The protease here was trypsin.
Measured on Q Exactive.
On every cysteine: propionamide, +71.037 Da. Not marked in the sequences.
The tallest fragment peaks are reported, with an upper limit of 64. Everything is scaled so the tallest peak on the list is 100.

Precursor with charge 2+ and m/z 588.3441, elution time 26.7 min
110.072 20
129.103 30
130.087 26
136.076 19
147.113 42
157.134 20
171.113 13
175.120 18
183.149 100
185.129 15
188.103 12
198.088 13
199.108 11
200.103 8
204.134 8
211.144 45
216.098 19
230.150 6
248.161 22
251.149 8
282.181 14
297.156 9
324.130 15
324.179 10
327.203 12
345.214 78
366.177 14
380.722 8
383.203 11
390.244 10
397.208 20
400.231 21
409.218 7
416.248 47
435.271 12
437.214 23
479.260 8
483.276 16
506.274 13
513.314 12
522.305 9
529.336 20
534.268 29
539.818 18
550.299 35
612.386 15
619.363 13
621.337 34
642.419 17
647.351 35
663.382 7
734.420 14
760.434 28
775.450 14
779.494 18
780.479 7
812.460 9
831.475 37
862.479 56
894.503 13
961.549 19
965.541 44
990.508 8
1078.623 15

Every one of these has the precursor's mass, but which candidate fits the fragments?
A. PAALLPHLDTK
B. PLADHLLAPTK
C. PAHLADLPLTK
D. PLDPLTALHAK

B, namely PLADHLLAPTK. Counting the matched b and y ions gives 4 for A, 21 for B, 4 for C and 6 for D.

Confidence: 0.99
Labelled peaks: 183.149: a2, 345.214: y3, 416.248: y4, 211.144: b2, 965.541: y9, 147.113: y1, 831.475: b8, 647.351: b6, 129.103: y1-H2O, 534.268: b5, 760.434: b7, 130.087: y1-NH3, 437.214: internal-LADH, 248.161: y2, 157.134: internal-LA-CO, 397.208: b4, 529.336: y5, 110.072: imm. H, 539.818: y10++, 642.419: y6, 483.276: y9++, 324.130: internal-ADH, 185.129: internal-LA, 1078.623: y10, 282.181: b3, 366.177: internal-DHL, 894.503: y8, 171.113: internal-PT-CO, 506.274: a5, 435.271: internal-HLLA, 327.203: y3-H2O, 199.108: internal-PT, 324.179: b6++, 390.244: y7++, 380.722: b7++, 479.260: internal-DHLL, 251.149: internal-HL, 230.150: y2-H2O